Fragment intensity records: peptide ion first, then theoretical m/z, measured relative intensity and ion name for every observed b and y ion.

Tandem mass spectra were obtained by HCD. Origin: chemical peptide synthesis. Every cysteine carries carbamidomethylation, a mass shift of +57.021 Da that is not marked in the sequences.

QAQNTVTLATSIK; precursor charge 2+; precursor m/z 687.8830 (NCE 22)
> (147.113 11) y1
> (200.103 29) b2
> (260.197 4) y2
> (328.162 19) b3
> (347.229 17) y3
> (442.204 6) b4
> (448.277 25) y4
> (519.314 35) y5
> (524.306 2) y10^2+
> (543.252 7) b5
> (588.335 25) y11^2+
> (623.854 5) y12^2+
> (632.398 21) y6
> (642.321 6) b6
> (733.445 100) y7
> (743.368 2) b7
> (832.514 52) y8
> (856.452 2) b8
> (927.489 2) b9
> (933.562 22) y9
> (1028.537 1) b10
> (1047.604 31) y10
> (1175.663 22) y11
> (1246.700 3) y12

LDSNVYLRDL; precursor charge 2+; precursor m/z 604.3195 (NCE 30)
> (132.102 2) y1
> (229.118 37) b2
> (316.150 7) b3
> (389.727 3) y6^2+
> (403.230 21) y3
> (430.193 9) b4
> (516.314 26) y4
> (529.262 8) b5
> (679.377 100) y5
> (778.446 31) y6
> (892.489 18) y7
> (979.521 44) y8
> (1076.537 6) b9
> (1094.548 22) y9

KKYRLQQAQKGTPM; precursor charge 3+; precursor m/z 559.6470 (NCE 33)
> (129.102 39) b2^2+
> (150.058 1) y1
> (247.111 100) y2
> (257.197 3) b2
> (348.159 4) y3
> (409.256 3) b6^2+
> (473.285 2) b7^2+
> (508.804 4) b8^2+
> (533.275 2) y5
> (572.833 8) b9^2+
> (636.880 5) b10^2+
> (661.334 2) y6
> (665.391 10) b11^2+
> (710.872 22) y12^2+
> (715.915 31) b12^2+
> (732.371 2) y7
> (774.919 23) y13^2+
> (817.504 2) b6
> (1144.659 3) b9

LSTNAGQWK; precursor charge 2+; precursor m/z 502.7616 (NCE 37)
> (147.113 29) y1
> (201.123 37) b2
> (333.192 100) y2
> (416.214 2) b4
> (461.251 12) y3
> (487.251 2) b5
> (518.272 77) y4
> (589.309 75) y5
> (703.352 52) y6
> (804.400 51) y7
> (891.432 59) y8

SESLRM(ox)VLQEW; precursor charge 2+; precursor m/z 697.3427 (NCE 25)
> (205.097 75) y1
> (217.082 11) b2
> (304.114 4) b3
> (334.140 32) y2
> (410.205 11) b7^2+
> (462.198 21) y3
> (466.747 13) b8^2+
> (530.776 35) b9^2+
> (573.299 14) b5
> (575.282 18) y4
> (589.305 4) y9^2+
> (595.298 65) b10^2+
> (674.351 7) y5
> (720.334 6) b6
> (819.403 43) b7
> (932.487 100) b8
> (977.487 5) y7
> (1060.546 99) b9
> (1090.571 2) y8
> (1177.603 9) y9
> (1189.588 64) b10

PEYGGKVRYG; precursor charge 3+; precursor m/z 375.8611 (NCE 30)
> (227.103 31) b2
> (239.103 11) y2
> (311.687 4) y5^2+
> (340.198 13) y6^2+
> (368.709 44) y7^2+
> (390.166 6) b3
> (395.204 45) y3
> (450.240 53) y8^2+
> (494.272 100) y4
> (514.762 22) y9^2+
> (622.367 10) y5
> (632.304 2) b6
> (679.389 19) y6
> (736.410 72) y7
> (899.473 3) y8

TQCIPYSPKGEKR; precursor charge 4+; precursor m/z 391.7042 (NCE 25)
> (175.119 5) y1
> (230.114 15) b2
> (245.143 1) y4^2+
> (267.824 1) y7^3+
> (303.214 10) y2
> (309.190 5) y5^2+
> (354.529 38) y9^3+
> (357.716 33) y6^2+
> (390.144 22) b3
> (392.224 6) y10^3+
> (401.233 54) y7^2+
> (482.764 37) y8^2+
> (489.278 10) y4
> (503.228 13) b4
> (531.291 100) y9^2+
> (587.833 1) y10^2+
> (600.281 6) b5
> (617.373 5) y5
> (714.426 12) y6
> (801.458 7) y7
> (964.521 2) y8

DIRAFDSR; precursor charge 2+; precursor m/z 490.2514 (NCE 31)
> (175.119 5) y1
> (229.118 2) b2
> (262.151 100) y2
> (376.196 4) y6^2+
> (385.219 3) b3
> (432.738 58) y7^2+
> (595.283 8) y5
> (603.325 30) b5
> (718.352 53) b6

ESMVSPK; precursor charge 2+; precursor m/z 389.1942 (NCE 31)
> (147.113 23) y1
> (217.082 3) b2
> (244.166 58) y2
> (281.157 4) y5^2+
> (331.198 100) y3
> (430.266 37) y4
> (561.307 25) y5
> (648.339 10) y6

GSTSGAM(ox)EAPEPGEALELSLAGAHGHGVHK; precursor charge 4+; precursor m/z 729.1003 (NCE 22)
> (585.810 13) y12^2+
> (627.331 100) y19^3+
> (642.352 13) y13^2+
> (702.696 33) y21^3+
> (706.873 27) y14^2+
> (726.375 7) y22^3+
> (737.277 7) b8
> (763.415 20) y15^2+
> (798.934 20) y16^2+
> (808.314 20) b9
> (891.966 7) y18^2+
> (940.492 60) y19^2+
> (1034.410 33) b11
> (1053.540 33) y21^2+

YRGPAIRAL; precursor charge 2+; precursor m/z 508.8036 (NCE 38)
> (132.102 11) y1
> (203.139 9) y2
> (273.145 2) b5^2+
> (320.172 20) b2
> (320.711 4) y6^2+
> (329.687 2) b6^2+
> (359.240 6) y3
> (377.193 4) b3
> (407.738 27) b7^2+
> (427.272 8) y8^2+
> (443.256 4) b8^2+
> (472.324 6) y4
> (543.361 9) y5
> (545.283 40) b5
> (640.414 21) y6
> (658.367 24) b6
> (697.436 100) y7

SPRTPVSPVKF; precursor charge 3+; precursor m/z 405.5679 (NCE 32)
> (166.086 7) y1
> (185.092 17) b2
> (197.128 13) y3^2+
> (221.624 15) b4^2+
> (245.655 35) y4^2+
> (270.150 43) b5^2+
> (289.171 7) y5^2+
> (294.181 75) y2
> (319.685 6) b6^2+
> (341.193 10) b3
> (363.201 7) b7^2+
> (393.250 15) y3
> (442.241 100) b4
> (490.302 41) y4
> (525.309 1) b10^2+
> (539.294 2) b5
> (564.332 2) y10^2+
> (577.334 43) y5
> (638.362 43) b6
> (676.403 2) y6
> (725.394 8) b7